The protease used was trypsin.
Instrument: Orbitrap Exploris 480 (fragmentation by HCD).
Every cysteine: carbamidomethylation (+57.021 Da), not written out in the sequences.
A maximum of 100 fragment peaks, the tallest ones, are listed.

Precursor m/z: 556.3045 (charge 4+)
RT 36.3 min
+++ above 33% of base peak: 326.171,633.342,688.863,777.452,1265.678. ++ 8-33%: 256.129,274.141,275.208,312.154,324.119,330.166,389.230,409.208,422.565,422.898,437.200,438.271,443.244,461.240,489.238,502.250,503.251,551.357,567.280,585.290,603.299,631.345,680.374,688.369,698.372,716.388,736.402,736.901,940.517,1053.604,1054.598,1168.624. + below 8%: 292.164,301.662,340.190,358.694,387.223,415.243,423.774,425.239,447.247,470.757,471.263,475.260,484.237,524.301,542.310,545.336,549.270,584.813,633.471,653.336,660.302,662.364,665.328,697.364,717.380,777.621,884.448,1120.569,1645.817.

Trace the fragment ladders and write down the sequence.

The neutral mass is 2221.189 Da for the 4+ precursor at m/z 556.3045.

From the C-terminus, the y series, with water plus one proton (19.018) as its origin:
y2 275.208: +256.190 = a mass that would fit K + K
y3 438.271: +163.063 = Y
y4 551.357: +113.086 = L/I
y6 777.452: +226.095 = tentatively E + P, order unknown
y7 940.517: +163.065 = Y
y8 1053.604: +113.087 = L/I
y9 1168.624: +115.020 = D
y10 1265.678: +97.054 = P
Step from the final y ion to the whole peptide (MH+): 956.52 = a gap, not read here

b series, read from the N-terminus, starting from a proton (1.007):
b? 274.141: +273.134 = tentatively C(+57.02) + L/I, order unknown
b? 387.223: +113.082 = L/I
b? 502.250: +115.027 = D
b? 603.299: +101.049 = T
b? 716.388: +113.089 = L/I

b 716.388 plus y 1265.678 differs from the neutral mass plus two protons by 241.14 = tentatively L/I + Q, order unknown

Putting the steps together: {273.134}LDTL{241.14}PDLY{226.095}LY{256.190}. This is not a full sequence. Mass does not tell L from I, so L stands for either.

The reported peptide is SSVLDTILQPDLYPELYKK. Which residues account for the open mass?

The gap of 273.134 is SSV, calculated 273.132.
The gap of 241.14 is LQ, calculated 241.143.
The gap of 226.095 is PE, calculated 226.095.
The gap of 256.190 is KK, calculated 256.190.
The peptide's calculated mass is 2221.188 Da.

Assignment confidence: confident
Peaks accounted for: b3-H2O at 256.129 | b3 at 274.141 | y2 at 275.208 | YK internal at 292.164 | LDT-H2O internal at 312.154 | PDL internal at 326.171 | LDT internal at 330.166 | b4 at 387.223 | y6++ at 389.230 | y10+++ at 422.565 | y10+++ iso1 at 422.898 | y3 at 438.271 | y7++ at 470.757 | y7++ iso1 at 471.263 | b5-H2O at 484.237 | PDLY internal at 489.238 | b5 at 502.250 | LYPE internal at 503.251 | y4 at 551.357 | y9++ at 584.813 | b6-H2O at 585.290 | b6 at 603.299 | PELYK internal at 631.345 | y10++ at 633.342 | y11-H2O++ at 688.369 | y11-NH3++ at 688.863 | y11++ at 697.364 | b7-H2O at 698.372 | b7 at 716.388 | y6 at 777.452 | y7 at 940.517 | y8 at 1053.604 | y9 at 1168.624 | y10 at 1265.678